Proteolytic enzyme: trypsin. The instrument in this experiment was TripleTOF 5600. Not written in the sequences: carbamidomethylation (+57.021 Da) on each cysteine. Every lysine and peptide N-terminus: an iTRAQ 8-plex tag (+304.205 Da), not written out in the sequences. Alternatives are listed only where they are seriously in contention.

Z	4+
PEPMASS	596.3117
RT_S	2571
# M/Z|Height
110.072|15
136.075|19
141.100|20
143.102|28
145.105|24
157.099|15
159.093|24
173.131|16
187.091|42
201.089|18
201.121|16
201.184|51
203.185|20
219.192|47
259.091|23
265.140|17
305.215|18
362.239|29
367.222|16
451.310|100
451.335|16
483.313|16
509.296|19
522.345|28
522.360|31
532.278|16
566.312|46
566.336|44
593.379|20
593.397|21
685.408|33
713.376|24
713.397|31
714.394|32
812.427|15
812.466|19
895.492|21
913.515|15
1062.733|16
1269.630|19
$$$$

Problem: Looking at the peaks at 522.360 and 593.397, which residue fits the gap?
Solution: The separation is 71.037, consistent with alanine (A) at residue mass 71.037.

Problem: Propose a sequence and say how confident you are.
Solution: GFGFVTMSSIEEAEAAK (prob. 99%)

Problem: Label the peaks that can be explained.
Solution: 305.22 tag ion | 362.24 b1 | 522.36 y2 | 566.34 b3 | 593.40 y3 | 713.40 b4 | 812.47 b5 | 895.49 b6-18 | 913.52 b6

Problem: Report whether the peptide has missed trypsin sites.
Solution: There are none.